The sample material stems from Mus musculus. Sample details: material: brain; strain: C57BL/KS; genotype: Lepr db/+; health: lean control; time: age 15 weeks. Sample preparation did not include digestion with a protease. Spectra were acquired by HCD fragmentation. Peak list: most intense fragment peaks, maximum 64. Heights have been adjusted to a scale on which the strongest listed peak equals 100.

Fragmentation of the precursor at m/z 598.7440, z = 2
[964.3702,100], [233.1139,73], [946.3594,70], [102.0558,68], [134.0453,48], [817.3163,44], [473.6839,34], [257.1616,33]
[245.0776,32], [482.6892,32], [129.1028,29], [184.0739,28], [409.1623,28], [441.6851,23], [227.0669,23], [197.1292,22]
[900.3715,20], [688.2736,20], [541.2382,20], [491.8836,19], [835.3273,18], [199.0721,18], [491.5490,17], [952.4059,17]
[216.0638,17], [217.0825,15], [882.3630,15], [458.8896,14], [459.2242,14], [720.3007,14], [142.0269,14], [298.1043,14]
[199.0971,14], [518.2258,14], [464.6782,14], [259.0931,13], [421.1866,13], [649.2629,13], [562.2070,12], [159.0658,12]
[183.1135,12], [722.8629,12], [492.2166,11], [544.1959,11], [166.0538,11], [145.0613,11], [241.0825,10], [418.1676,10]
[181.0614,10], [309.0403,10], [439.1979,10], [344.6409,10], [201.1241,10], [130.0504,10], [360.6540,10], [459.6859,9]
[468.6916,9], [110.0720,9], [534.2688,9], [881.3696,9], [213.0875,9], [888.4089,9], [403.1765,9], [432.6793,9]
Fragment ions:
y1 +D: 134.0453
y2 +V: 233.1139
y7: 881.3696
y8 +A: 952.4059
b2 +ED: 245.0776
b7: 835.3273
b7^2: 418.1676
b8 +E: 964.3702
b8^2: 482.6892
y7-NH3^2: 432.6793
y8-CH4SO: 888.4089
b2-H2O: 227.0669
b3-H2O: 298.1043
b5-H2O: 541.2382
b6-H2O: 688.2736
b6-H2O^2: 344.6409
b7-H2O: 817.3163
b7-H2O^2: 409.1623
b8-CH4SO: 900.3715
b8-H2O: 946.3594
b8-H2O^2: 473.6839
a1: 102.0558
a2: 217.0825
int EE-H2O: 241.0825
int EE: 259.0931
Leading candidate: EDASRM(ox)EEVD
Chance of being right: 0.99
Calculated monoisotopic mass: 1195.4663 Da | Matched intensity: 57% | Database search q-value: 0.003 | Neutral mass: 1195.473 Da | Residues the ladder does not order: E1-D2, S4-E7